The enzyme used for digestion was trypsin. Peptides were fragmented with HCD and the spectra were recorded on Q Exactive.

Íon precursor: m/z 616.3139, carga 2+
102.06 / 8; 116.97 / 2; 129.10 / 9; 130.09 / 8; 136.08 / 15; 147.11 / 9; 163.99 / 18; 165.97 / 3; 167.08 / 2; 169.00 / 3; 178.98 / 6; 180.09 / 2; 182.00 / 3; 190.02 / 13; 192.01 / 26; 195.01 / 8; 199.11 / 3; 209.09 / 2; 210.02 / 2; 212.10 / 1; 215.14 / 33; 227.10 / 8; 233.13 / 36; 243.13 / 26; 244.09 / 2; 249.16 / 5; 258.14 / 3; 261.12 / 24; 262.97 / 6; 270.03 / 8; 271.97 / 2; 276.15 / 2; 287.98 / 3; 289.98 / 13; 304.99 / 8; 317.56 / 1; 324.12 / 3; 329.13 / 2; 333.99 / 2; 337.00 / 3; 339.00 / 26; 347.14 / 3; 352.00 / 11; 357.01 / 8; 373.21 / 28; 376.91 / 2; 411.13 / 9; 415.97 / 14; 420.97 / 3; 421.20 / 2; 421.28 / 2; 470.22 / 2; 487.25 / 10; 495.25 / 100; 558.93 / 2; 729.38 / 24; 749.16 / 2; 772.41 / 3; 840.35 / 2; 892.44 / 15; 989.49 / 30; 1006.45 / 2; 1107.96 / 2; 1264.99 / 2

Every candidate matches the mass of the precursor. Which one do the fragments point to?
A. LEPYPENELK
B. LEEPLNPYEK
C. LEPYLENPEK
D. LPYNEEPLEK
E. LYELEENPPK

Pick C, LEPYLENPEK. A count of matched b and y ions gives 6 for A, 5 for B, 9 for C, 2 for D and 1 for E.

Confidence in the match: confident, 99%
Peak identities: 495.25 (y8^2); 233.13 (internal PY-CO); 215.14 (a2); 989.49 (y8); 373.21 (y3); 243.13 (b2); 729.38 (y6); 261.12 (internal PY); 892.44 (y7); 136.08 (Imm-Y); 487.25 (y4); 147.11 (y1); 129.10 (y1-H2O); 102.06 (Imm-E); 130.09 (y1-NH3); 227.10 (internal EP); 199.11 (internal EP-CO); 258.14 (y2-H2O); 209.09 (internal EP-H2O); 276.15 (y2); 244.09 (internal EN); 470.22 (y4-NH3); 212.10 (internal NP)